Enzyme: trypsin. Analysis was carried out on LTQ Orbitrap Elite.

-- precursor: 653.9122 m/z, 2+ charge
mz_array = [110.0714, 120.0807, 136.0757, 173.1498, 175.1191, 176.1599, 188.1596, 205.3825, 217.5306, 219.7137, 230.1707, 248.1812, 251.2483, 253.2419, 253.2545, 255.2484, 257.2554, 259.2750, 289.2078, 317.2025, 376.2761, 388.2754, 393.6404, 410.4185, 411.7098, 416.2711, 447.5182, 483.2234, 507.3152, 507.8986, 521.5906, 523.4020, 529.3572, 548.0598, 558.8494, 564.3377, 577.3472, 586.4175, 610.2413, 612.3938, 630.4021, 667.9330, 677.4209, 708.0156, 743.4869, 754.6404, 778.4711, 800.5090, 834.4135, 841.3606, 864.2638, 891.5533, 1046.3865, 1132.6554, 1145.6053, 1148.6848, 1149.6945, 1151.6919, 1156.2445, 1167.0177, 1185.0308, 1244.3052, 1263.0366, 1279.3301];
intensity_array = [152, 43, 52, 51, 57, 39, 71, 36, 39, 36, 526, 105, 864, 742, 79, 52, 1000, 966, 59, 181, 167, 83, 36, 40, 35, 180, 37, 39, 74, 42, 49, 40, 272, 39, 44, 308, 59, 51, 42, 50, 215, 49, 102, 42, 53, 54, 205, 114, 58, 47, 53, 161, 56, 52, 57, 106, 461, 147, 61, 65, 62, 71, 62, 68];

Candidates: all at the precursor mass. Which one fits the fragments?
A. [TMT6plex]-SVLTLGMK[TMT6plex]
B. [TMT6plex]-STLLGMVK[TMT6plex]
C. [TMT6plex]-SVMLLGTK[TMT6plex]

The answer is [TMT6plex]-SVLTLGMK[TMT6plex], option A.

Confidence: 99%
Annotated peaks:
y1	376.2761
y2	507.3152
y3	564.3377
y4	677.4209
y5	778.4711
y6	891.5533
b1	317.2025
b2	416.2711
b3	529.3572
b4	630.4021
b5	743.4869
b6	800.5090
b4-H2O	612.3938
a1	289.2078
a2	388.2754
tag ion	230.1707